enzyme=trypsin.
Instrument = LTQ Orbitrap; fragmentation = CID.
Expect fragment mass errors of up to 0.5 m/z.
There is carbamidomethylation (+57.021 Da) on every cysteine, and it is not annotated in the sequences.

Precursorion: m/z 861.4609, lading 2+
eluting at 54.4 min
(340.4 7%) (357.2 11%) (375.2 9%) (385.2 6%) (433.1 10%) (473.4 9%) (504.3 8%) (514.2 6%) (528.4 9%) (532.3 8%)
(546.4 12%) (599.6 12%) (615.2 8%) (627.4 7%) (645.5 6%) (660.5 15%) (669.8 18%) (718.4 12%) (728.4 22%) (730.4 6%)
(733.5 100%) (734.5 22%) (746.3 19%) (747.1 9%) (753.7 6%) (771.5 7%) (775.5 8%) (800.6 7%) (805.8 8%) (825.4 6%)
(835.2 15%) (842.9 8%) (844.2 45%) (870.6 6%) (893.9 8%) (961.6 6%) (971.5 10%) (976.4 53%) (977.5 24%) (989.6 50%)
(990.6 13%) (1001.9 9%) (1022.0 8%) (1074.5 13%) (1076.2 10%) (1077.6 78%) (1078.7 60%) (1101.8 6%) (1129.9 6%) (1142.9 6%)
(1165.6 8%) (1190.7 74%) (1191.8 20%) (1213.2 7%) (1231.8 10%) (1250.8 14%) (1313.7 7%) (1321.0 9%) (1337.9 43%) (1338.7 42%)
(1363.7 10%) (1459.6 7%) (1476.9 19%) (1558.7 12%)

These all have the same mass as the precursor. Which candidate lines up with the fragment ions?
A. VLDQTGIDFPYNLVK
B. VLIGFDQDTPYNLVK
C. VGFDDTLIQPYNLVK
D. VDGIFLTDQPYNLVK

Final answer: D, VDGIFLTDQPYNLVK.

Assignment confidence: secure, 99%
Matched peaks: 733.5 [y6] | 1077.6 [y9] | 1190.7 [y10] | 1078.7 [y9 isotope] | 976.4 [y8] | 989.6 [b9] | 1337.9 [y11] | 1338.7 [y11 isotope] | 977.5 [y8 isotope] | 734.5 [y6 isotope] | 728.4 [b7-H2O] | 1191.8 [y10 isotope] | 746.3 [b7] | 1476.9 [b13] | 669.8 [y11^2+] | 660.5 [y11-H2O^2+] | 990.6 [b9 isotope] | 1558.7 [b14-NH3] | 357.2 [a4] | 971.5 [b9-H2O] | 1231.8 [b11-H2O] | 1363.7 [b12] | 473.4 [y4] | 532.3 [b5] | 504.3 [a5] | 627.4 [b6-H2O] | 1459.6 [b13-NH3] | 645.5 [b6] | 961.6 [a9] | 385.2 [b4] | 514.2 [b5-H2O]